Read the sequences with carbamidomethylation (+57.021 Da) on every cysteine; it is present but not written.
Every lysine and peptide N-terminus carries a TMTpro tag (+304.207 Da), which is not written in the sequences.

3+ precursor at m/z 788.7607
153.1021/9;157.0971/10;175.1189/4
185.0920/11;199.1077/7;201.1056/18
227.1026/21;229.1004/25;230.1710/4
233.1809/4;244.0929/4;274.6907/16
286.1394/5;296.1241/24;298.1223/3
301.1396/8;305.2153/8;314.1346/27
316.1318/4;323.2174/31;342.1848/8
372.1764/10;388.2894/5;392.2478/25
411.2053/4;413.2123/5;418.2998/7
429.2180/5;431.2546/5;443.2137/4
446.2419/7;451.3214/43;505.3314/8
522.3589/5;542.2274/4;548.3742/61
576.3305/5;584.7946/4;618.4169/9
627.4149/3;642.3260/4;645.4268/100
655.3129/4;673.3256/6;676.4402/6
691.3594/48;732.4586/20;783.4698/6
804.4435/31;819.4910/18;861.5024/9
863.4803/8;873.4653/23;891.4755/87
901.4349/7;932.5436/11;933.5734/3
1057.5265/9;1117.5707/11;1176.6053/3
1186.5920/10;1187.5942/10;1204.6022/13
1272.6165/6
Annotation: 157.0971 int PS-CO; 185.0920 int PS; 199.1077 int PE-CO; 201.1056 int PM-CO; 227.1026 int PE; 229.1004 int PM; 274.6907 y2++; 296.1241 int SPE-H2O; 298.1223 int SPM-H2O; 305.2153 intact tag; 314.1346 int SPE; 316.1318 int SPM; 323.2174 y3++; 342.1848 int PML; 392.2478 b1+; 429.2180 int SPML; 451.3214 y1+; 542.2274 int PESPM; 548.3742 y2+; 576.3305 b3+; 627.4149 y3-H2O+; 645.4268 y3+; 655.3129 int PESPML; 691.3594 b4+; 732.4586 y4+; 804.4435 b5+; 819.4910 y5+; 863.4803 a6+; 873.4653 b6-H2O+; 891.4755 b6+; 1117.5707 b8+; 1176.6053 a9+; 1186.5920 b9-H2O+; 1187.5942 b9-H2O+ isotope; 1204.6022 b9+
Candidate sequences: {"SPSDLSPESPMLSSPPK": "99%"}
Calculated mass: 2363.2540 Da
Mass error: +2.7 ppm
Share of listed intensity explained: 81%
Backbone bonds with an ion: 12 of 16
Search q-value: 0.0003
Protein match: Stathmin-3 (STMN3, Q9NZ72)

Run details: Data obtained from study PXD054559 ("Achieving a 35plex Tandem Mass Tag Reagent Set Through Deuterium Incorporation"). Source species: Homo sapiens. Experimental condition: material: cells. Protease: trypsin. Dissociation method: HCD.